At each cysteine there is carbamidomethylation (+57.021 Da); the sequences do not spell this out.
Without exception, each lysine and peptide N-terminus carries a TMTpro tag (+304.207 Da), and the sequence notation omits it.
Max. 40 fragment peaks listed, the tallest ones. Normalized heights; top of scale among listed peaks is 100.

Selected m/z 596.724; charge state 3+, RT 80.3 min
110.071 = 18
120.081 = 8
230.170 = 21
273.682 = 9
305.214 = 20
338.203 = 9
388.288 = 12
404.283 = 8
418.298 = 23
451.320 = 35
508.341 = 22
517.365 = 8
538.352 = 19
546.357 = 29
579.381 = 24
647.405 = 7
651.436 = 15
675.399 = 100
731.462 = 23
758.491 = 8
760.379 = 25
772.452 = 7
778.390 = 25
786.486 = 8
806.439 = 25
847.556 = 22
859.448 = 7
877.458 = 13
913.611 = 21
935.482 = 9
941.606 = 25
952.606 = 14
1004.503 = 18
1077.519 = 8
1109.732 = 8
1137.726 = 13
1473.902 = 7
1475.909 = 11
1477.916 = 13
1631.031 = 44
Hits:
1) KGFPVLSK, probability 0.99
PTMs: only the fixed ones
Chemical formula: C66[13C]21H145N13[15N]6O19
Explained intensity: 25%
Cleavages seen: 4 of 7
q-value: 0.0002
Source protein: Protein arginine N-methyltransferase 5 (Prmt5, Q8CIG8)
Taxon: Mus musculus
Precursor neutral mass: 1787.150 Da
Stretches of unproven order: K1-F3, P4-V5
Marked peaks: {"immonium F": 120.081, "tag ion": 305.214, "y1": 451.320, "y2": 538.352, "y3": 651.436, "y5": 847.556, "a3": 913.611, "b3": 941.606, "a5": 1109.732, "b5": 1137.726}

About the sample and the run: In terms of species, the sample is from Mus musculus. Conditions of this sample: material: chondrocytes; extract: total protein (unenriched); fraction: 03. The digestion used trypsin. MS instrument: Orbitrap Fusion Lumos.